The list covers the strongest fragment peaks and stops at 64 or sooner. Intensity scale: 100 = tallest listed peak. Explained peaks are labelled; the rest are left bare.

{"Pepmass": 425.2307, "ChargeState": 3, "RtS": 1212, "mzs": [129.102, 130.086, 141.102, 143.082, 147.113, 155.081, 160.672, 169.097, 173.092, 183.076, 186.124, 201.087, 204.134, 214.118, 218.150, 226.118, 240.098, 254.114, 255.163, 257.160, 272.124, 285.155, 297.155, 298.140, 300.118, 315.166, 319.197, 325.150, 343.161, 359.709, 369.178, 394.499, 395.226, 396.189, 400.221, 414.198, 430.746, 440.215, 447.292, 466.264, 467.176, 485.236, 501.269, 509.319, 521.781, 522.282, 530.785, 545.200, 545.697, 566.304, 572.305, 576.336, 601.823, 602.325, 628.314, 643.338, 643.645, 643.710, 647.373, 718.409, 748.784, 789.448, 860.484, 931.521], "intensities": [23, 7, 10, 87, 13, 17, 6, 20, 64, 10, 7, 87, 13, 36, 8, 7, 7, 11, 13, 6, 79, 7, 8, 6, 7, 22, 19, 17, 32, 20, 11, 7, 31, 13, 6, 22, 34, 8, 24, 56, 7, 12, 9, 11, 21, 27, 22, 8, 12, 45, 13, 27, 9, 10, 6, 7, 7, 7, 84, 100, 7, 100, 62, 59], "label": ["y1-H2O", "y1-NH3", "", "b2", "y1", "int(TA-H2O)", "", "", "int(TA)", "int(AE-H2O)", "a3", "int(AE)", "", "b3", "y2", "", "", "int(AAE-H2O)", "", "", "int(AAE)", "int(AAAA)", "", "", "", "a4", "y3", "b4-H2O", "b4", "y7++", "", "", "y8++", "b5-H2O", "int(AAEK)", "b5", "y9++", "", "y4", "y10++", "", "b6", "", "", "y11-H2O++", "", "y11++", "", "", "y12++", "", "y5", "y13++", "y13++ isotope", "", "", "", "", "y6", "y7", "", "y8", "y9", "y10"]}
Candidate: AAAEAAAAAEKTAK
How sure: 0.99
Modified residues: none
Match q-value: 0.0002
Protein's organism: Dehalococcoides mccartyi
Residues whose order the peaks leave open: none

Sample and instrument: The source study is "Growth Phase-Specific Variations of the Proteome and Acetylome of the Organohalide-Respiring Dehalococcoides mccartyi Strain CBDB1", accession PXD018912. Organism of origin: Dehalococcoides mccartyi CBDB1. Conditions of this sample: strain: CBDB1; material: cells; medium: carbonate-buffered synthetic medium with acetate, hydrogen and 1,2,3-trichlorobenzene. Enzymatic digestion was performed using trypsin.